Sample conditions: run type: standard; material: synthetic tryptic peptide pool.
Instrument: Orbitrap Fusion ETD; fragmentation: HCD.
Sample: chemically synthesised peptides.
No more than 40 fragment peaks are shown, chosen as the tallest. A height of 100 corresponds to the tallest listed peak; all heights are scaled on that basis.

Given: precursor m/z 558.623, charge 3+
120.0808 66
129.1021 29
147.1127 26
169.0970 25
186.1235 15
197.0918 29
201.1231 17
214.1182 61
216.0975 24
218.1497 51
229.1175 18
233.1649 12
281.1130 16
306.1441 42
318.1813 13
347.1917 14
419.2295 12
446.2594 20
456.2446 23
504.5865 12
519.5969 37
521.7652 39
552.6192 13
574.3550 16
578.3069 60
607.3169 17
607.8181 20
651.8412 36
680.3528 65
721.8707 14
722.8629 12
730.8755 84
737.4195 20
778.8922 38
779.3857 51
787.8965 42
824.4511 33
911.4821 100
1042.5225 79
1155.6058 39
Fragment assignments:
m/z 147.1127: y1+
m/z 218.1497: y2+
m/z 347.1917: y3+
m/z 446.2594: y4+
m/z 574.3550: y5+
m/z 737.4195: y6+
m/z 824.4511: y7+
m/z 911.4821: y8+
m/z 456.2446: y8++
m/z 1042.5225: y9+
m/z 521.7652: y9++
m/z 1155.6058: y10+
m/z 578.3069: y10++
m/z 651.8412: y11++
m/z 680.3528: y12++
m/z 730.8755: y13++
m/z 787.8965: y14++
m/z 214.1182: b2+
m/z 129.1021: y1-H2O+
m/z 201.1231: y2-NH3+
m/z 721.8707: y13-H2O++
m/z 778.8922: y14-H2O++
m/z 779.3857: y14-NH3++
m/z 197.0918: b2-NH3+
m/z 186.1235: a2+
m/z 552.6192: p-H2O+++
m/z 216.0975: internal-NT
m/z 229.1175: internal-VE
m/z 306.1441: internal-TGF
m/z 318.1813: internal-GFL
m/z 419.2295: internal-TGFL
m/z 120.0808: imm F
Leading candidate: VNTGFLMSSYKVEAK (very strong)
Mods: none
Elemental formula: C75H120N18O23S
Explained intensity: 89%
Backbone bonds with an ion: 14 of 14
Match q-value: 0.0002
Neutral mass: 1672.847 Da